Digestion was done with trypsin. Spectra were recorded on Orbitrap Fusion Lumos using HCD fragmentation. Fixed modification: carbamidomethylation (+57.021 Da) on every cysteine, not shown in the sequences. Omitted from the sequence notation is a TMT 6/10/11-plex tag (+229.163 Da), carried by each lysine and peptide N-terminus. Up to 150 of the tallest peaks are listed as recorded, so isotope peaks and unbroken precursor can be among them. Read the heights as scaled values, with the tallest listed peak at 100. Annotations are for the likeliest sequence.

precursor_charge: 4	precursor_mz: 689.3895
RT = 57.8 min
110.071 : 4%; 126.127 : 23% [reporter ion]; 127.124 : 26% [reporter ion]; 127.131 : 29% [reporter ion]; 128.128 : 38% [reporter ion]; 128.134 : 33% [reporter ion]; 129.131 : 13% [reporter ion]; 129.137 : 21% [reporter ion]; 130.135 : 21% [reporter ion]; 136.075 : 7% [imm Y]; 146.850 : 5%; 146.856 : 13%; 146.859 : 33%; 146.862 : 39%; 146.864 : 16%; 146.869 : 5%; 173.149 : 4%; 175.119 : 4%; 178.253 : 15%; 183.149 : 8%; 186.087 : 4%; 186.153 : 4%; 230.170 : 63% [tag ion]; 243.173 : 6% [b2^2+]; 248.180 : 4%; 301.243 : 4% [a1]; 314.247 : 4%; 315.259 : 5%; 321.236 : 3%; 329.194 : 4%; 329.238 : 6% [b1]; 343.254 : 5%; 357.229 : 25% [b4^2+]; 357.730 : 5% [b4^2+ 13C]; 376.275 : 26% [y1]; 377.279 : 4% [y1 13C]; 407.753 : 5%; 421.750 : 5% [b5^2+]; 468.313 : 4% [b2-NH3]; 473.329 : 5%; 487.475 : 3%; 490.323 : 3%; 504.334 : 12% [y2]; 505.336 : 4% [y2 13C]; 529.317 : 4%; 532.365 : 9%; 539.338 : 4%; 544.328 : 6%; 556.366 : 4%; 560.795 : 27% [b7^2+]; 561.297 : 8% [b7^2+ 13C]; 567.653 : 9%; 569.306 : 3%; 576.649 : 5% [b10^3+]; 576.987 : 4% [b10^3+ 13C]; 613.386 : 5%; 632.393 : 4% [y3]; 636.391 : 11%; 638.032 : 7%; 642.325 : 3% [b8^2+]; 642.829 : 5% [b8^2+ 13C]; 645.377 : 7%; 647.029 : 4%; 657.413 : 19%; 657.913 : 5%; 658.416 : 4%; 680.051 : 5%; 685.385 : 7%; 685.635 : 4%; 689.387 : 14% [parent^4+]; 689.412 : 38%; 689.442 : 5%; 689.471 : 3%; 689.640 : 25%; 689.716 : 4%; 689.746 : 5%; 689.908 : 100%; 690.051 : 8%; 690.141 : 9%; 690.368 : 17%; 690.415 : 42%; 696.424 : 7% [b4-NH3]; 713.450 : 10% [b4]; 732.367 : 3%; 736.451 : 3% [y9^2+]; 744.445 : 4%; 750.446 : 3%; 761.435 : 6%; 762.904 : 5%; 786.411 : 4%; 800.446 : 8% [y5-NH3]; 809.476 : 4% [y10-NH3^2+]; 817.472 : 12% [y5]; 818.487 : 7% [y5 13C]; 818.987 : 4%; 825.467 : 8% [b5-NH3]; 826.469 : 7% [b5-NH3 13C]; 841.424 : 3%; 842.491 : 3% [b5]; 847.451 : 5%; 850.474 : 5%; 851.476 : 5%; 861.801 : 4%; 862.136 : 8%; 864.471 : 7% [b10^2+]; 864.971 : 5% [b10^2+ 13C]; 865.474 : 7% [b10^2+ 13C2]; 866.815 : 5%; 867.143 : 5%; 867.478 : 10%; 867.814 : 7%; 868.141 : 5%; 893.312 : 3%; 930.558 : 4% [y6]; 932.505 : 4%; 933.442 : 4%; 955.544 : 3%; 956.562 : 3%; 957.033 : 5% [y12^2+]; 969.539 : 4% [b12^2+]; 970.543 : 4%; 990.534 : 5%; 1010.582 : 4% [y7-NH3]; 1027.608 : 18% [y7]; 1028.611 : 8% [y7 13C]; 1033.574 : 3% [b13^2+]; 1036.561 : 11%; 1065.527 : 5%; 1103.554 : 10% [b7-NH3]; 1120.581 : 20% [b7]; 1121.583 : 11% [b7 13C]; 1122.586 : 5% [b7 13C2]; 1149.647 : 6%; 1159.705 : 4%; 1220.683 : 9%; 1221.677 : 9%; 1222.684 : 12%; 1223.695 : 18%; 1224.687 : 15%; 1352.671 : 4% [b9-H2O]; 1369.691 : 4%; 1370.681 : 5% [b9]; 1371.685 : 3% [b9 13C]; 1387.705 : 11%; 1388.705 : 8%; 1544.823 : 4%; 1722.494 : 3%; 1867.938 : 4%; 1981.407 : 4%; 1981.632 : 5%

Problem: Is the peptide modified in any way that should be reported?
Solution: No.

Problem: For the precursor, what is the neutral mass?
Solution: (m/z − 1.00728) × 4 = 2753.529 Da.

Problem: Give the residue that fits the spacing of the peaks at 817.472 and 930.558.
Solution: The gap amounts to 113.086; the matching residue is leucine or isoleucine (L/I) at residue mass 113.084.

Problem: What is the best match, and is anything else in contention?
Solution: VRIDEYDYSKPIQGQQK
Confidence in the match: firm, 99%
Could also be: none in contention

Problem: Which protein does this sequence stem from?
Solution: Succinate dehydrogenase [ubiquinone] flavoprotein subunit, mitochondrial (SDHA, P31040, Homo sapiens), residues 599 to 615.

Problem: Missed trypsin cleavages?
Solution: Total missed: 1 (after R2).

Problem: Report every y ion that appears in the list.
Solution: y1, y2, y3, y5, y6, y7, y9 and y12.